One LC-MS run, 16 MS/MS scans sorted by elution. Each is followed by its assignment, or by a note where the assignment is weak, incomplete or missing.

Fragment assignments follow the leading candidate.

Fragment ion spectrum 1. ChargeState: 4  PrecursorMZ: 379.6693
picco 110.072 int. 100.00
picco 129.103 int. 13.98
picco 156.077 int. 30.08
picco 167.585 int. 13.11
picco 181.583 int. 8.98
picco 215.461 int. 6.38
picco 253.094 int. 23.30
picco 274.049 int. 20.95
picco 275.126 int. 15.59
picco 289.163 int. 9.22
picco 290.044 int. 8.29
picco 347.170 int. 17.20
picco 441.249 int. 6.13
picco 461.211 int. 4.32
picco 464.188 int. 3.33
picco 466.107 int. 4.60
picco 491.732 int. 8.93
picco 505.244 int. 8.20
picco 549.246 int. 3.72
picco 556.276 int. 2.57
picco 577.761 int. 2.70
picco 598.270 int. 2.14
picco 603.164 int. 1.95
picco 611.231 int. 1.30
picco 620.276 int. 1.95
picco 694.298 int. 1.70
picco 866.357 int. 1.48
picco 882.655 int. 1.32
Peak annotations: 289.163: y3 +GGR | 461.211: y5 +GD | 598.270: y6 +H | 491.732: y10²⁺ | 549.246: y11²⁺ +D | 577.761: y12²⁺ +G | 181.583: b3²⁺ +HSH | 110.072: imm(H)
Sequences that fit:
1) HSHGDGGNRHGDGGR - 0.90
Modifications: none; Calculated mass: 1514.6471 Da; Error: +0.6 ppm; Organism: Mus musculus

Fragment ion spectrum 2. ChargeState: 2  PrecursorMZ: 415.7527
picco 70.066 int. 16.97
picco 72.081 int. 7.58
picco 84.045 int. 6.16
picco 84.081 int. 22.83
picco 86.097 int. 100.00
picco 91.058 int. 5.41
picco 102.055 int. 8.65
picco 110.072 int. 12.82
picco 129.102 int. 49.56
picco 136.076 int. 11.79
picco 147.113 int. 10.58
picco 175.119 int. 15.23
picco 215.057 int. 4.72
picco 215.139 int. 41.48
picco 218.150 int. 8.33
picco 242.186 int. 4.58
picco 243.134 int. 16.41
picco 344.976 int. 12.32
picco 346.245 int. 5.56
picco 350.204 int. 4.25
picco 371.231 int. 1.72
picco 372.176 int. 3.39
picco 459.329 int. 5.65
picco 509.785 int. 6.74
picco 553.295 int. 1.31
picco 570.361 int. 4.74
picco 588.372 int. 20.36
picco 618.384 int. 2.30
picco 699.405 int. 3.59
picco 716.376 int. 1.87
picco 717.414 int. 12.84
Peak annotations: 147.113: y1 +K | 218.150: y2 +A | 346.245: y3 +K | 459.329: y4 +L | 588.372: y5 +E | 717.414: y6 +E | 243.134: b2 +LE | 372.176: b3 +E | 129.102: y1-H2O | 570.361: y5-H2O | 699.405: y6-H2O | 350.204: y6-H2O²⁺ | 215.139: a2 | 242.186: internal-LK | 371.231: internal-ELK | 84.045: imm(E-H2O) | 84.081: imm(K-NH3) | 86.097: imm(L/I) | 102.055: imm(E)
Sequences that fit:
1) LEELKAK - 0.99
Modifications: none; Calculated mass: 829.4909 Da; Error: -0.1 ppm

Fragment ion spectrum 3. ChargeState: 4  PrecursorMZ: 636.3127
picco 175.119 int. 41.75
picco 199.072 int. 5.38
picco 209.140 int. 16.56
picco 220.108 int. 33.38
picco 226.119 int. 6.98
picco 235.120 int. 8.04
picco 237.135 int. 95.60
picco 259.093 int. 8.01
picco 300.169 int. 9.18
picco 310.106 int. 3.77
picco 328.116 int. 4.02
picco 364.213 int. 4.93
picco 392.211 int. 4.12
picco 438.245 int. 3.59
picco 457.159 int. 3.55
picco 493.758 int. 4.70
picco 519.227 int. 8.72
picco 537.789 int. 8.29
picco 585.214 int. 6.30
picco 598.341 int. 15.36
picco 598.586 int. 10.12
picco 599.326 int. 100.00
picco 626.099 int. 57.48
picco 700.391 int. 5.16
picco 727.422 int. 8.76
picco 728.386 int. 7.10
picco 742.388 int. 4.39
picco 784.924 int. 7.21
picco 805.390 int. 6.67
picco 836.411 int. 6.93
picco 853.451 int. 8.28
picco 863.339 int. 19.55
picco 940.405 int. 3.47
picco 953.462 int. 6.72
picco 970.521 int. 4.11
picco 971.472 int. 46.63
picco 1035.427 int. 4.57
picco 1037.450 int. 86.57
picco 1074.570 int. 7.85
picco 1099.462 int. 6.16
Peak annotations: 175.119: y1 +R | 599.326: y6 | 300.169: y6²⁺ | 727.422: y7 +K | 364.213: y7²⁺ | 728.386: y13²⁺ | 784.924: y14²⁺ +L | 853.451: y15²⁺ +H | 970.521: y17²⁺ +PH | 805.390: y21³⁺ | 199.072: b2-NH3 | 328.116: b3-NH3 | 457.159: b4-NH3 | 585.214: b5-H2O
Sequences that fit:
1) QSEEEPHHLEEVENKKPGGNVR - 0.90
Modifications: none; Calculated mass: 2541.2208 Da; Error: +0.4 ppm; Organism: Mus musculus

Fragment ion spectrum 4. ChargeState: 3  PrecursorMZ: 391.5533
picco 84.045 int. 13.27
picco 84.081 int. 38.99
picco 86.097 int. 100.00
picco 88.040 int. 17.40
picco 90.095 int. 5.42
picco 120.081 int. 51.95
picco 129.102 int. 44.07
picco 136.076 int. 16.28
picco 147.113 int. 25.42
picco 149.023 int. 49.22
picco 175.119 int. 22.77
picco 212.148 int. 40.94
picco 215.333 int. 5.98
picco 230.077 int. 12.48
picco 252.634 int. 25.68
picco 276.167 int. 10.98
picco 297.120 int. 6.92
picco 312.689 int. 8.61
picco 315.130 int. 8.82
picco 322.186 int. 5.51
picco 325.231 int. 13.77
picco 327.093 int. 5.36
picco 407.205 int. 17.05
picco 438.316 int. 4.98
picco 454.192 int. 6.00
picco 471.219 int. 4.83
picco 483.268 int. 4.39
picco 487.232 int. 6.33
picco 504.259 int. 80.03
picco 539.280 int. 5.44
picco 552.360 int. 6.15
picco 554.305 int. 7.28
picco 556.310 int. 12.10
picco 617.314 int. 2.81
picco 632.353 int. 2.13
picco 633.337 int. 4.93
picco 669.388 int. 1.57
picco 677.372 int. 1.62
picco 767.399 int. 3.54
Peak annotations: 175.119: y1 +R | 276.167: y2 +T | 407.205: y3 +M | 504.259: y4 +P | 252.634: y4²⁺ | 556.310: b5 | 669.388: b6 +I | 487.232: y4-NH3 | 539.280: b5-NH3 | 297.120: internal-EGQ-H2O | 315.130: internal-EGQ | 84.045: imm(E-H2O) | 84.081: imm(K-NH3) | 86.097: imm(L/I)
Sequences that fit:
1) LKEGQIPMTR - 0.98
Modifications: none; Calculated mass: 1171.6383 Da; Error: -0.2 ppm; Organism: Mus musculus

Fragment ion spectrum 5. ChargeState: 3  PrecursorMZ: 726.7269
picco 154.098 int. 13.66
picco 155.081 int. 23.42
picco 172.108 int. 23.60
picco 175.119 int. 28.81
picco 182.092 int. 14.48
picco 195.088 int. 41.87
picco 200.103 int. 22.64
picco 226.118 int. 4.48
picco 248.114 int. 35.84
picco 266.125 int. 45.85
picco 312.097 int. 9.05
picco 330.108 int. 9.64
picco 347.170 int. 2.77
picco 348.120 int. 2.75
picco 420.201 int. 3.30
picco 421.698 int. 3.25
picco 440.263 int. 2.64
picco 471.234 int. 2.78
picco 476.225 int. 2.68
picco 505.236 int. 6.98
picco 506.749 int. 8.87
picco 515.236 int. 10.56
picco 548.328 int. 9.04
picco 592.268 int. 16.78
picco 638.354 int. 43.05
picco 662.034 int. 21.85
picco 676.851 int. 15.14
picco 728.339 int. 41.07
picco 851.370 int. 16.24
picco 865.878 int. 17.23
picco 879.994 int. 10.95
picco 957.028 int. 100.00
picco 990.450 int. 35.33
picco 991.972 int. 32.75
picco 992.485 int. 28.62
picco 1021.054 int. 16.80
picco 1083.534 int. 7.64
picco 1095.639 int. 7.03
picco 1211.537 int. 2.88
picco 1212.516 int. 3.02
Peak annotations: 175.119: y1 +R | 1095.639: y11 | 548.328: y11²⁺ | 879.994: y18²⁺ | 957.028: y20²⁺ +PG | 638.354: y20³⁺ | 662.034: y21³⁺ +A | 1021.054: y22²⁺ +G | 195.088: b2 +HG | 266.125: b3 +A | 182.092: b4²⁺ +P | 420.201: b5 +G | 421.698: b9²⁺ | 471.234: b10²⁺ +V | 506.749: b11²⁺ +A | 1083.534: b12 +A | 248.114: b3-H2O | 155.081: internal-PG | 172.108: internal-QA-CO | 200.103: internal-QA | 226.118: internal-PQ | 476.225: internal-PGPSH
Sequences that fit:
1) HGAPGPSHTVAAPQAAAAAALRR - 0.90
Modifications: none; Calculated mass: 2177.1566 Da; Error: +1.0 ppm; Organism: Mus musculus

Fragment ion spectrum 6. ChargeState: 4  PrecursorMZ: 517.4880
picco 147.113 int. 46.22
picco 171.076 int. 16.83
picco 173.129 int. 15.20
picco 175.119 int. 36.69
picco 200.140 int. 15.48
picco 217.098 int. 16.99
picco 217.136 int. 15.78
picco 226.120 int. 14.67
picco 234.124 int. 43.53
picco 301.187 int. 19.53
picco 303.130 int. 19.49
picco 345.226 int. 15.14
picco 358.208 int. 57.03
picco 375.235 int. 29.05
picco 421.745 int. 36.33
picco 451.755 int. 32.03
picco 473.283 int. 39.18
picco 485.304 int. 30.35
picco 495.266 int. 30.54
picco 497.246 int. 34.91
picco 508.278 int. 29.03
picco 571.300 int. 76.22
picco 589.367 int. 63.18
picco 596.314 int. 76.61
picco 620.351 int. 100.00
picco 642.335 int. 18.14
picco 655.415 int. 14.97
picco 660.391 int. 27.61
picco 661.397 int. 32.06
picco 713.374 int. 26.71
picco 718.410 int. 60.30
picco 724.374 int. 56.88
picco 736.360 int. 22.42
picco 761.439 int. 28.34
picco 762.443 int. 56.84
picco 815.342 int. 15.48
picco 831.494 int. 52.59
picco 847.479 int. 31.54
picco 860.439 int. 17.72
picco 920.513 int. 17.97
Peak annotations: 147.113: y1 +K | 301.187: y3 +PG | 358.208: y4 +G | 495.266: y5 +H | 642.335: y6 +F | 713.374: y7 +A | 860.439: y8 +F | 234.124: a2
Sequences that fit:
1) NFGFHRSDDMFAFHGPGK - 0.90
Modifications: none; Calculated mass: 2065.9217 Da; Error: +0.6 ppm; Organism: Mus musculus

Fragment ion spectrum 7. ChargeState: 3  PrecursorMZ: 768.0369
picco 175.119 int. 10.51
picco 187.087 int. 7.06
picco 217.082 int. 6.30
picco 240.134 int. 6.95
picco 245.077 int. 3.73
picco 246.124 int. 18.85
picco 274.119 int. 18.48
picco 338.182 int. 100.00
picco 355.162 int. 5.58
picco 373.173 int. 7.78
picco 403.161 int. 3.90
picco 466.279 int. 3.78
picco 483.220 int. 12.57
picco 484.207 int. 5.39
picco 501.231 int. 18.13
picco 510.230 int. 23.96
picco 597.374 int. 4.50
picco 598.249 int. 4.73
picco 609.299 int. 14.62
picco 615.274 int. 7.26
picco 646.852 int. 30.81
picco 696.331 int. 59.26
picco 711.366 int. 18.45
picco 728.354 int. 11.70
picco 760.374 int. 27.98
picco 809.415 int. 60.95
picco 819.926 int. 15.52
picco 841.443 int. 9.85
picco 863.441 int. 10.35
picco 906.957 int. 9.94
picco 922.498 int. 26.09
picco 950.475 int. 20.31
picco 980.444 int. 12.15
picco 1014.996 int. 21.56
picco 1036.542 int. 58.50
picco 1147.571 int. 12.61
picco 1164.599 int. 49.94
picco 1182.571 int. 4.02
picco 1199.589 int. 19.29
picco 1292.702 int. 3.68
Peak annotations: 175.119: y1 +R | 819.926: y15²⁺ | 863.441: y16²⁺ +S | 906.957: y17²⁺ +S | 950.475: y18²⁺ +S | 1014.996: y19²⁺ +E | 274.119: b2 +SW | 403.161: b3 +E | 246.124: a2
Sequences that fit:
1) SWESSSPVDRPELEAASPTTR - 0.90
Modifications: none; Calculated mass: 2301.0873 Da; Error: +0.7 ppm; Organism: Mus musculus
Apparently also in the isolation window: DEKQNLLSVGDYR/2 at m/z 768.89, with 245.077: b2 | 338.182: y2 | 373.173: b3 | 501.231: b4 | 510.230: y4 | 609.299: y5 | 615.274: b5 | 696.331: y6 | 728.354: b6 | 809.415: y7 | 841.443: b7 | 922.498: y8 | 1036.542: y9 | 1164.599: y10 | 1199.589: b11 | 1292.702: y11

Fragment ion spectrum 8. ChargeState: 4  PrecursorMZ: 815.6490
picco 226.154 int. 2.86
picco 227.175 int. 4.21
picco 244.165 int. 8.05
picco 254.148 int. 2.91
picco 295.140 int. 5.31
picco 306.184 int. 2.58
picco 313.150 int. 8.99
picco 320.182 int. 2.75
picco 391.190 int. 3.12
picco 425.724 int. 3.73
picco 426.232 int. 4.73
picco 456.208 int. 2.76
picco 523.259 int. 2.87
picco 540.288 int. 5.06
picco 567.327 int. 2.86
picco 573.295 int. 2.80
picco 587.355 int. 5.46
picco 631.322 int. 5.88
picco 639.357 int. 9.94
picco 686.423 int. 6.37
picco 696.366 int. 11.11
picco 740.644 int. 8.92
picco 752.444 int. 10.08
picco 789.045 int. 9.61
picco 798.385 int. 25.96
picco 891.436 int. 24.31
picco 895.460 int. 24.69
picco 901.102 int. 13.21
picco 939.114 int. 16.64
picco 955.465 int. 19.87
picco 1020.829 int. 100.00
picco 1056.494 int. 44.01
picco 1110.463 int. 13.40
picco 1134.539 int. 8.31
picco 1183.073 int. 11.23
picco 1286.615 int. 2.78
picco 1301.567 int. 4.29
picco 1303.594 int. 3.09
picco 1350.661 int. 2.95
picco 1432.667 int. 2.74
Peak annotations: 391.190: y3 +SER | 573.295: y9²⁺ | 798.385: y13²⁺ | 891.436: y15²⁺ +SV | 955.465: y16²⁺ +Q | 1056.494: y18²⁺ +SD | 1134.539: y20²⁺ +GV | 1183.073: y21²⁺ +P | 789.045: y21³⁺ | 1020.829: y27³⁺ | 895.460: b8 | 1350.661: b13 | 1303.594: y23-NH3²⁺ | 254.148: internal-PGV | 456.208: internal-PGVSD | 567.327: internal-PLRAE | 696.366: internal-PLRAEE
Sequences that fit:
1) AQPLRAEEPGVSDQSVFSSEREVLQESER - 0.90
Modifications: none; Calculated mass: 3258.5753 Da; Error: -2.6 ppm; Organism: Mus musculus

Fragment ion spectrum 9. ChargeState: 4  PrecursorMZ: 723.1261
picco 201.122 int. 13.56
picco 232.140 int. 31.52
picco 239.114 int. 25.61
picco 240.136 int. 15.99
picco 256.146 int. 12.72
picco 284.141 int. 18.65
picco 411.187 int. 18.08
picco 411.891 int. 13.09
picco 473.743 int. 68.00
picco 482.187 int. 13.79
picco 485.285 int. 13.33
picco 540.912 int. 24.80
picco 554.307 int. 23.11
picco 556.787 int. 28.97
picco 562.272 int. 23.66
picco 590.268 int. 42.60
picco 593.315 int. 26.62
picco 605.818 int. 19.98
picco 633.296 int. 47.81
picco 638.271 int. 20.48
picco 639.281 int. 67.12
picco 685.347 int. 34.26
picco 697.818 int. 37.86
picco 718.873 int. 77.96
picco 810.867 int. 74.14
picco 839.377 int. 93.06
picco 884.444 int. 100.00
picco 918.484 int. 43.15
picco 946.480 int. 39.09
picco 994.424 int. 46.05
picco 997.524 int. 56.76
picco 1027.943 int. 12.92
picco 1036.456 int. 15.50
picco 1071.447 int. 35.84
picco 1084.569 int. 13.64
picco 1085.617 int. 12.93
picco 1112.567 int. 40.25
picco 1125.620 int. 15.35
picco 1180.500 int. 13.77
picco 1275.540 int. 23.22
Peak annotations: 554.307: y4 | 685.347: y5 +M | 884.444: y7 +QA | 997.524: y8 +L | 1125.620: y9 +K | 593.315: y15³⁺ | 239.114: b2 +HT | 1112.567: b9 | 556.787: b9²⁺ | 1084.569: a9 | 718.873: parent-NH3⁴⁺ | 411.187: internal-PPTD
Sequences that fit:
1) HTQIRPTMFPPTDLEKLQAMHLER - 0.90
Modifications: none; Calculated mass: 2888.4789 Da; Error: -1.3 ppm; Organism: Mus musculus

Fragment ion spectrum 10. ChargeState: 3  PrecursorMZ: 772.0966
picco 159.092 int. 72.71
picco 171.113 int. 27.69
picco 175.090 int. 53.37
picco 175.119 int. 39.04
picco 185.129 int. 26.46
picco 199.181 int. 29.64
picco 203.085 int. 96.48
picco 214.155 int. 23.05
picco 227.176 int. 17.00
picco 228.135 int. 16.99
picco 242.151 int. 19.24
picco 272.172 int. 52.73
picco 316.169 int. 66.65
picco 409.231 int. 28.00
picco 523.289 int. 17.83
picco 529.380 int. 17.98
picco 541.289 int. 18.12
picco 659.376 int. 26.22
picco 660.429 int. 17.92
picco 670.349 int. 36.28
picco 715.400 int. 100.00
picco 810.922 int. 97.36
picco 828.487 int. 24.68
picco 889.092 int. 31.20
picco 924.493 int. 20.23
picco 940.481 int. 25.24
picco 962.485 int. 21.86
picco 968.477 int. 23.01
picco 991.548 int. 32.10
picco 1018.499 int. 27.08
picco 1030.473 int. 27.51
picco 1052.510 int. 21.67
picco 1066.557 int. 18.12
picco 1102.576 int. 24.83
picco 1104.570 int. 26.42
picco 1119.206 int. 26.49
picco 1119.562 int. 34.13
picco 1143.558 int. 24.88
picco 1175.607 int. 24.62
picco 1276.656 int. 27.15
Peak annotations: 715.400: y6 | 828.487: y7 +L | 991.548: y8 +Y | 659.376: y11²⁺ +VVQ | 242.151: b2 +QL | 1102.576: y9-NH3 | 214.155: a2
Sequences that fit:
1) QLAVGKQNGTVVQYLPTLQEK - 0.90
Modifications: none; Calculated mass: 2313.2692 Da; Error: -0.6 ppm; Organism: Mus musculus

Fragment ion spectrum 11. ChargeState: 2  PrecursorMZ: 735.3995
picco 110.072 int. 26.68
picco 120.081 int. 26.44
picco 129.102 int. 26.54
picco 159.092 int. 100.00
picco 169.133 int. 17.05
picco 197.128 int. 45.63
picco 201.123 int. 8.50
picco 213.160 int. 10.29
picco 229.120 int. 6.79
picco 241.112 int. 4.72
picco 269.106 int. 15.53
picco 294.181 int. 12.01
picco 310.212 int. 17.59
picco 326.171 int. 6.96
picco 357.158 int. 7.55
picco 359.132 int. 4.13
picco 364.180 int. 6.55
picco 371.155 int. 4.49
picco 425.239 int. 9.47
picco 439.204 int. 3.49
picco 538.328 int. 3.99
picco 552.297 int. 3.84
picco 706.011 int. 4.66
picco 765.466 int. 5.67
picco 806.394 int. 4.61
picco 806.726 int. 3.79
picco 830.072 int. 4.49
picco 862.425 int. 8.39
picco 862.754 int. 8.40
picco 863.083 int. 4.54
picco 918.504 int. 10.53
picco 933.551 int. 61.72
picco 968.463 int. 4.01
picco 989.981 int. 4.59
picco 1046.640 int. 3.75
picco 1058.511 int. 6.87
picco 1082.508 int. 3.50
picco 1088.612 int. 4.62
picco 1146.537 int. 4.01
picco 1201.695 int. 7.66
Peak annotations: 918.504: y8 | 1088.612: y10 +GL | 1201.695: y11 +L | 269.106: b2 +HM | 552.297: b5 +LGL | 364.180: b3-H2O | 241.112: a2 | 110.072: imm(H) | 120.081: imm(F)
Sequences that fit:
1) HMLGLPSTLFTPR - 0.90
Modifications: none; Calculated mass: 1468.7861 Da; Error: -1.1 ppm; Organism: Mus musculus

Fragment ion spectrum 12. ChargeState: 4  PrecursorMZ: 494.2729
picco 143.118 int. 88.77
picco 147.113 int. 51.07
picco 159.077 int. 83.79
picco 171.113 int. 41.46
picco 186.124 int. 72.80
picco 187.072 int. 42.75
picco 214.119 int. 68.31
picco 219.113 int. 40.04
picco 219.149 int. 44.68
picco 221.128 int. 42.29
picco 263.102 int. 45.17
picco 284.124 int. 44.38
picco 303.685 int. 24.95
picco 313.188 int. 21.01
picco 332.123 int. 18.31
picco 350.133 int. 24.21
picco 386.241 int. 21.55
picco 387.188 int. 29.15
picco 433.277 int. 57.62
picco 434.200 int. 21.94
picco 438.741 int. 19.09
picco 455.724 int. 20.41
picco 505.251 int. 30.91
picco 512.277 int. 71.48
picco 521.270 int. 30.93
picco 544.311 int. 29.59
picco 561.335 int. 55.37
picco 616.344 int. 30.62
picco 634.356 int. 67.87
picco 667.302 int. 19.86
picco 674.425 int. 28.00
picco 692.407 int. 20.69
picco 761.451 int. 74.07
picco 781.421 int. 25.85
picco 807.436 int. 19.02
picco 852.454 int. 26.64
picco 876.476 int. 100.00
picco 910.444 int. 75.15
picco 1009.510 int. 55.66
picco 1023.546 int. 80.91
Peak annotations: 147.113: y1 +K | 433.277: y4 +SAK | 561.335: y5 +Q | 674.425: y6 +I | 761.451: y7 +S | 876.476: y8 +D | 438.741: y8²⁺ | 1023.546: y9 +F | 512.277: y9²⁺ | 521.270: b5 | 634.356: b6 +I | 781.421: b7 +F | 852.454: b8 +A | 544.311: y5-NH3 | 616.344: b6-H2O | 221.128: a2 | 143.118: internal-AV-CO | 159.077: internal-SA | 171.113: internal-AV | 186.124: internal-KG | 219.113: internal-FA | 263.102: internal-FD | 332.123: internal-FDS-H2O | 350.133: internal-FDS | 386.241: internal-KGSI
Sequences that fit:
1) TFKGSIFAVFDSIQSAKK - 0.99
Modifications: none; Calculated mass: 1973.0622 Da; Error: +0.1 ppm; Organism: Mus musculus

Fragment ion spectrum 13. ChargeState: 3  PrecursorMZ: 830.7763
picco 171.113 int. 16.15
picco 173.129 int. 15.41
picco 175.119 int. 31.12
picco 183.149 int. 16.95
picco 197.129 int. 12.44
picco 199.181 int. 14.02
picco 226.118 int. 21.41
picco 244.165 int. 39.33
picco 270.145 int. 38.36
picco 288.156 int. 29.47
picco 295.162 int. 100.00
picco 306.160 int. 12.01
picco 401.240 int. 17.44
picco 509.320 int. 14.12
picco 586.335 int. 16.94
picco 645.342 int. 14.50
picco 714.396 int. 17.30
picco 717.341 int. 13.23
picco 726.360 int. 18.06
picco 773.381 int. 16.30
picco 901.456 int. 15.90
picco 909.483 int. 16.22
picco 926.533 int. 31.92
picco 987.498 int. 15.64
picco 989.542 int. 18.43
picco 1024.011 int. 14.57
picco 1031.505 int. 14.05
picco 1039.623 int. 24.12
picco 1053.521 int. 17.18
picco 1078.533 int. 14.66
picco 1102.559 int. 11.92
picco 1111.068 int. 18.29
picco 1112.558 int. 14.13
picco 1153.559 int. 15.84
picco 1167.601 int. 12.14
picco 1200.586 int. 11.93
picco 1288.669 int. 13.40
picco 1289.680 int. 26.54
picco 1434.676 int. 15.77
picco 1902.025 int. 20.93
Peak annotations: 175.119: y1 +R | 295.162: y5²⁺ | 726.360: y13²⁺ | 1111.068: y20²⁺ | 926.533: b8 | 1039.623: b9 +I | 1902.025: b17 | 1434.676: y13-NH3 | 1102.559: y20-NH3²⁺
Sequences that fit:
1) IRDESIIVIPSTLAFMDSGNRR - 0.60

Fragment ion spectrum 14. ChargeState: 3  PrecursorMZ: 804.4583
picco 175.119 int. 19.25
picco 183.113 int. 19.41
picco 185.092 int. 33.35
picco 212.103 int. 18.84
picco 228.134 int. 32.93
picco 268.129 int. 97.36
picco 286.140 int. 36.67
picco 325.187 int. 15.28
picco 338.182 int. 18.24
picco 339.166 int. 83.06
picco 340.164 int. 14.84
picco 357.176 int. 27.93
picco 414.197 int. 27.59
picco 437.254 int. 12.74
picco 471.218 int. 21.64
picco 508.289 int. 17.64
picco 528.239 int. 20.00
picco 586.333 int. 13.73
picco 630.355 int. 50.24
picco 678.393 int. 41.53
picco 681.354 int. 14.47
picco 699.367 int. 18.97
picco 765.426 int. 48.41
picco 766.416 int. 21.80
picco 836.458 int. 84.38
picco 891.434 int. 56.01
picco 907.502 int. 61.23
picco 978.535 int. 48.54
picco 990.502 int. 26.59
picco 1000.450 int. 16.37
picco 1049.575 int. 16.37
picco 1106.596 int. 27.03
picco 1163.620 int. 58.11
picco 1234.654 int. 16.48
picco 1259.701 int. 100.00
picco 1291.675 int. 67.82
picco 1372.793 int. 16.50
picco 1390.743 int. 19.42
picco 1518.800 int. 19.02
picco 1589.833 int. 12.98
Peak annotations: 836.458: y7 | 1259.701: y12 | 630.355: y12²⁺ | 1372.793: y13 +L | 228.134: b2 +LN | 325.187: b3 +P | 212.103: internal-PGG
Sequences that fit:
1) LNPSLSQSVILPGGLVSMETKLK - 0.60

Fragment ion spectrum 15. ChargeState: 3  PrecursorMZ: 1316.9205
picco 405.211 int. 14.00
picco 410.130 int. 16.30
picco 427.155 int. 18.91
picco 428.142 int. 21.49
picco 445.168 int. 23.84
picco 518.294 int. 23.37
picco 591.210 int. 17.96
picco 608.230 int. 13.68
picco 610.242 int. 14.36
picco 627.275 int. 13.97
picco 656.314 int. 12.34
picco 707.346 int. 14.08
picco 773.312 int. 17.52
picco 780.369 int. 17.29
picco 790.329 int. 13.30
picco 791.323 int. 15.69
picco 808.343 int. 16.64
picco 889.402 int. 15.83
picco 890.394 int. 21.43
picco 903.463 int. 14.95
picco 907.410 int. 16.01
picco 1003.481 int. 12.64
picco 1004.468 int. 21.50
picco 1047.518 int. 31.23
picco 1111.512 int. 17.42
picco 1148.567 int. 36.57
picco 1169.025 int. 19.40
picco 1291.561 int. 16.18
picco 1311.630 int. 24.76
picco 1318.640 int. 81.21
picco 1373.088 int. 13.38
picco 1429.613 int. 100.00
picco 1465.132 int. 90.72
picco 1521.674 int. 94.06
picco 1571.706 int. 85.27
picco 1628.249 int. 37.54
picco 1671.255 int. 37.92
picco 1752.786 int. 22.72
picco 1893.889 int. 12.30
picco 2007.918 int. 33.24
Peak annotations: 405.211: y4 | 518.294: y5 +L | 903.463: y9 | 1047.518: y11 +GS | 1311.630: y13 +YT | 656.314: y13²⁺ | 780.369: y15²⁺ +FT | 1893.889: y18 +GNY | 2007.918: y19 +N | 1004.468: y19²⁺ | 1111.512: y21²⁺ +VD | 1169.025: y22²⁺ +D | 1429.613: y27²⁺ | 1465.132: y28²⁺ +A | 1521.674: y29²⁺ +L | 1671.255: y32²⁺ +SLV | 1752.786: y33²⁺ +Y | 445.168: b5 | 608.230: b6 +Y | 808.343: b8 +SL | 907.410: b9 +V | 1148.567: b12 +LAG | 427.155: b5-H2O | 428.142: b5-NH3 | 591.210: b6-NH3 | 790.329: b8-H2O | 791.323: b8-NH3 | 889.402: b9-H2O | 890.394: b9-NH3 | 1003.481: b10-NH3
Sequences that fit:
1) SNDGAYSLVLAGGYEDDVDNGNYFTYTGSGGRDLSGNK - 0.90
Modifications: none; Calculated mass: 3947.7358 Da; Error: +1.0 ppm; Organism: Mus musculus

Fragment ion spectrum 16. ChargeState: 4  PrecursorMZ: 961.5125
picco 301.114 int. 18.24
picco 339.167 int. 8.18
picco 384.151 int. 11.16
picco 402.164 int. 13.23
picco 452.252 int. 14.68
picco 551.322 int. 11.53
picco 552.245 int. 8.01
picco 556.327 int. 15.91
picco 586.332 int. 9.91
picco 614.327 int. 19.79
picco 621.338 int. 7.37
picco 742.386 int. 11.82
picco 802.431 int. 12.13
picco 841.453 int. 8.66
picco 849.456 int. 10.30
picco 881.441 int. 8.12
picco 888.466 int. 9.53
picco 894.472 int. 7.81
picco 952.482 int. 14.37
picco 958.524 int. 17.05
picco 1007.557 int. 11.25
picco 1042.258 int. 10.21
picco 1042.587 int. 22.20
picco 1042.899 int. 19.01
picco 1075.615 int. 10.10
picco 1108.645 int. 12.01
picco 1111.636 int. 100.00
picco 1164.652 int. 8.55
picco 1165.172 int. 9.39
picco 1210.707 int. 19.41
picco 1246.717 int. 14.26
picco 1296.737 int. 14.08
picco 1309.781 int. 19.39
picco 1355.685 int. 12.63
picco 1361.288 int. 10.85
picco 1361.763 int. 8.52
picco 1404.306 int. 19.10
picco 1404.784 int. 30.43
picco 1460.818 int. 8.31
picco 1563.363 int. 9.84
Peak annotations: 802.431: y6 | 1111.636: y9 +PIV | 556.327: y9²⁺ | 1210.707: y10 +V | 1309.781: y11 +V | 1296.737: y22²⁺ | 1404.306: y24²⁺ +SQ | 1460.818: y25²⁺ +L | 1042.258: y27³⁺ +GF | 301.114: b3 +NGE | 402.164: b4 +T | 384.151: b4-H2O | 1042.587: y27³⁺ isotope
Sequences that fit:
1) NGETMSVGFLSQTYLEVIKAEHVVVPIVTFNKHR - 0.90
Modifications: none; Calculated mass: 3842.0189 Da; Error: +0.5 ppm; Organism: Mus musculus

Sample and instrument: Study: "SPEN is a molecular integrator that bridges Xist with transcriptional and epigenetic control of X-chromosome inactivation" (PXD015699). Taxonomy: Mus musculus. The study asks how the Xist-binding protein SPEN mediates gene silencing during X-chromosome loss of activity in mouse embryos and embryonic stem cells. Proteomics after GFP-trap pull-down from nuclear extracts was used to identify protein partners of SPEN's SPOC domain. Conditions of this sample: material: nuclear extract; extract: GFP-trap immunoprecipitate. Digestion: trypsin. Acquisition: HCD on Q Exactive HF-X.